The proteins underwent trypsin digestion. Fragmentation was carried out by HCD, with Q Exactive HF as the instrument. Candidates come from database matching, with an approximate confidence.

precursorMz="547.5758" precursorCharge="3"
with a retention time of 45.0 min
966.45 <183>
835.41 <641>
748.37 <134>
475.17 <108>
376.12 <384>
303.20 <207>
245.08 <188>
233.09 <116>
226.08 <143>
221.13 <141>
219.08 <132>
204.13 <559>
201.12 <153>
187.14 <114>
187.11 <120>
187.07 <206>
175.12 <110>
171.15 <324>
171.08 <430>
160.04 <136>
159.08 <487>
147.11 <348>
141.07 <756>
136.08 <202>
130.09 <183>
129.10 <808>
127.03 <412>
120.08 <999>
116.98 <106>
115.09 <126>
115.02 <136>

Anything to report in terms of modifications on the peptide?
Nope.

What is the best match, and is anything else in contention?
#1 ADMEDLMSSKDDVGK - 99%

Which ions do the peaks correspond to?
129.10: y1-H2O | 130.09: y1-NH3 | 147.11: y1 | 159.08: a2 | 187.07: b2 | 187.11: y2-NH3 | 204.13: y2 | 303.20: y3 | 376.12: internal-DME | 748.37: y7 | 835.41: y8 | 966.45: y9

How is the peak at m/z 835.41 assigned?
You are looking at y8 at m/z 835.41, which corresponds to the last 8 residues (SSKDDVGK), charge 1+.

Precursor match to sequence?
Expected m/z 547.5763; deviation -0.8 ppm.

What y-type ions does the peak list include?
y1, y2, y3, y7, y8 and y9.

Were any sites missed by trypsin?
Uncut after K10; total 1.